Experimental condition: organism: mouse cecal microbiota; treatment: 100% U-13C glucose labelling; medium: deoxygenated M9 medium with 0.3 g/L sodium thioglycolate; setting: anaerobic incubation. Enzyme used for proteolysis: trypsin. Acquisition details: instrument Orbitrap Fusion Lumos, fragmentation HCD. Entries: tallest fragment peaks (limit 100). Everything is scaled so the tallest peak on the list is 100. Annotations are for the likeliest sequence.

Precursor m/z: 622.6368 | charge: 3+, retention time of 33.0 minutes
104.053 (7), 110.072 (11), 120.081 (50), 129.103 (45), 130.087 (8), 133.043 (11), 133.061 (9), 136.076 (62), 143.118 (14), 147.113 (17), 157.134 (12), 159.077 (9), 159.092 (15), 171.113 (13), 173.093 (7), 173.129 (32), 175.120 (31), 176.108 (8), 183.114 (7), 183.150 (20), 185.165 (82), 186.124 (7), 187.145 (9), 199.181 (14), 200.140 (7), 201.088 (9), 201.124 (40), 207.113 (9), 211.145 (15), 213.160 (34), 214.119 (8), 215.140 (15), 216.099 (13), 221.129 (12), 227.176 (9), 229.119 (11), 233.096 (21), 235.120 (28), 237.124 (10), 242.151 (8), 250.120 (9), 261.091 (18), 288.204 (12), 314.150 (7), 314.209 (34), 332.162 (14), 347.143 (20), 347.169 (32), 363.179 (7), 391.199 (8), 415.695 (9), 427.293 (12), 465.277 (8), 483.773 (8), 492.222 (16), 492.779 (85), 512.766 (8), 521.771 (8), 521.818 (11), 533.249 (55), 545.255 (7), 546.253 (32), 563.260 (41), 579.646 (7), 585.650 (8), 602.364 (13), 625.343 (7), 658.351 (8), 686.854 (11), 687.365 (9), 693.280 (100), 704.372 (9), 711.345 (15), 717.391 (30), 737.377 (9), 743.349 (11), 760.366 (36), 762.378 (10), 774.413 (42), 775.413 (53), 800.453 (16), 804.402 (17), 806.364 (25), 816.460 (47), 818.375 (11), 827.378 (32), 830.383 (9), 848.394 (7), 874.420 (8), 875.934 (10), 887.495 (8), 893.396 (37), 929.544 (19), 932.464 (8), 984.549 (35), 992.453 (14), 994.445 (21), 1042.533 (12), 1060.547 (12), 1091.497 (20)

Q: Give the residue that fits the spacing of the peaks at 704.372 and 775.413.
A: The residue matching the gap of 71.041 is alanine (A), residue mass 71.037.

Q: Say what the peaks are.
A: y1+ = 175.12, y3+ = 347.17, y4+ = 533.25, y5+ = 693.28, y5++ = 347.14, y6+ = 806.36, y7+ = 893.40, y8+ = 994.45, y9+ = 1091.50, y9++ = 546.25, y14++ = 827.38, b2+ = 213.16, b6+ = 704.37, b7+ = 775.41, b10+ = 1060.55, y14-H2O++ = 818.38, b10-H2O+ = 1042.53, b10-H2O++ = 521.77, a2+ = 185.17, int. PHQ = 363.18, int. PHQE = 492.22, int. PHQEA = 563.26, Imm-H = 110.07, Imm-C(cam) = 133.04, Imm-W = 159.09

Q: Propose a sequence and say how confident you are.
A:
* LVPHQEAPTSIC(+57.02)WGDR | high

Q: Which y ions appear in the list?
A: y1, y3, y4, y5, y6, y7, y8, y9 and y14.

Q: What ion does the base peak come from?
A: Identity of m/z 693.280: y5+ - the last 5 residues (CWGDR), charge 1+.

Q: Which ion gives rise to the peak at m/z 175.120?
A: m/z 175.120 = y1+; the last residue (R), charge 1+.